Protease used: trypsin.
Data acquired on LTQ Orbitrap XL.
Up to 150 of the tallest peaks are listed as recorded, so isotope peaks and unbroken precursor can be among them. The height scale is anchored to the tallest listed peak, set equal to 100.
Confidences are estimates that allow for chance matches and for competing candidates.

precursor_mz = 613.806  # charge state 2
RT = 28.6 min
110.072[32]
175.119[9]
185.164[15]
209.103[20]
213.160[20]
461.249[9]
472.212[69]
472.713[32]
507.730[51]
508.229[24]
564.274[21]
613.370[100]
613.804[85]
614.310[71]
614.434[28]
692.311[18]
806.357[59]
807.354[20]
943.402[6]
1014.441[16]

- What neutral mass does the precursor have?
  The value is 1225.597 Da, the product of (m/z − 1.00728) and 2.

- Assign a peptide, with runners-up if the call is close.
  VLAHNC(cam)ASAQR
Estimated confidence: 0.99

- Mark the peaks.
  * 110.072 = imm H
* 175.119 = y1
* 185.164 = a2
* 209.103 = internal AH
* 213.160 = b2
* 461.249 = y4
* 472.212 = y8(2+)
* 472.713 = y8(2+) isotope
* 507.730 = y9(2+)
* 508.229 = y9(2+) isotope
* 564.274 = y10(2+)
* 613.804 = prec(2+)
* 614.310 = prec(2+) isotope
* 692.311 = y6
* 806.357 = y7
* 807.354 = y7 isotope
* 943.402 = y8
* 1014.441 = y9

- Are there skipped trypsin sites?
  No missed sites.

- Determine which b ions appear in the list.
  b2.